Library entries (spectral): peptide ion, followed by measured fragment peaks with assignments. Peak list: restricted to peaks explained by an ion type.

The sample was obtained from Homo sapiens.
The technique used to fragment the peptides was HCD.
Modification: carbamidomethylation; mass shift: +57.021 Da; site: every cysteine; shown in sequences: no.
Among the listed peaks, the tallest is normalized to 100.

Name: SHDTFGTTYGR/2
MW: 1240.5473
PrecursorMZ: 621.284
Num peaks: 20
110.072 24 imm(H)
120.081 17 imm(F)
136.076 8 imm(Y)
159.077 4 int(GT)
175.120 19 y1
197.105 10 a2
225.099 100 b2
322.115 8 b3-18
340.126 29 b3
395.199 5 y3
441.173 8 b4
569.252 6 y10-17^2
577.762 16 y10^2
597.310 10 y5
612.776 6 p-17^2
654.323 25 y6
801.391 26 y7
902.443 46 y8
999.452 8 y9-18
1017.472 90 y9
Match confidence: near certain

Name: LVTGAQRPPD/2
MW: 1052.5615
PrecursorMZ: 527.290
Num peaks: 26
74.061 11 imm(T)
84.045 10 imm(Q-17)
86.097 56 imm(L/I)
131.082 6 int(TG-28)
134.045 7 y1
141.066 3 int(TG-18)
159.077 12 int(TG)
173.129 3 int(VT-28)
185.165 100 a2
201.124 6 int(VT)
212.103 3 int(TGA-18)
213.160 44 b2
230.114 10 int(TGA)
231.098 3 y2
314.208 5 b3
328.151 18 y3
342.178 3 y6^2
421.213 20 y8^2
461.744 9 y9-18^2
470.749 2 y9^2
484.254 8 y4
518.284 13 p-18^2
612.310 17 y5
683.349 7 y6
740.371 29 y7
841.418 74 y8
Match confidence: near certain

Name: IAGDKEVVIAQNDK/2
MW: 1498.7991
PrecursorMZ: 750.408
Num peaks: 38
129.102 49 y1-18
130.086 6 y1-17
147.113 21 y1
157.133 17 a2
185.128 30 b2
200.103 4 int(AQ)
244.130 12 y2-18
262.139 24 y2
301.150 6 int(GDK)
357.177 26 b4
359.155 8 y3-17
372.188 5 int(AGDK)
376.181 41 y3
429.169 5 int(AQND)
485.271 20 b5
487.214 14 y4-17
504.240 23 y4
572.322 21 y10^2
575.278 100 y5
586.322 4 a6
596.301 14 b6-18
614.313 36 b6
629.832 13 y11^2
658.341 28 y12^2
685.384 6 a7
688.362 60 y6
693.862 59 y13^2
713.380 43 b7
741.408 24 p-18^2
741.900 22 p-17^2
787.428 79 y7
812.449 46 b8
886.496 66 y8
925.542 38 b9
996.570 14 b10
1015.542 61 y9
1124.630 5 b11
1143.640 7 y10
Match confidence: near certain

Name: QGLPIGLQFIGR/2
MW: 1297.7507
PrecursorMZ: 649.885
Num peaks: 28
120.081 3 imm(F)
143.119 3 int(GL-28)
158.093 1 a2
168.078 8 b2-18
169.061 2 b2-17
171.113 2 int(GL)
175.120 7 y1
183.149 16 int(LP-28)
186.088 19 b2
211.145 8 int(LP)
232.141 6 y2
271.177 3 a3
281.162 8 b3-18
282.145 16 b3-17
299.172 37 b3
345.228 2 y3
379.200 5 b4-17
381.249 2 int(GLPI)
492.296 7 y4
500.802 22 y9^2
549.305 2 b6-17
620.352 8 y5
640.878 22 p-18^2
733.440 7 y6
790.458 39 y7
983.568 2 y9-17
1000.595 100 y9
1113.675 4 y10
Match confidence: near certain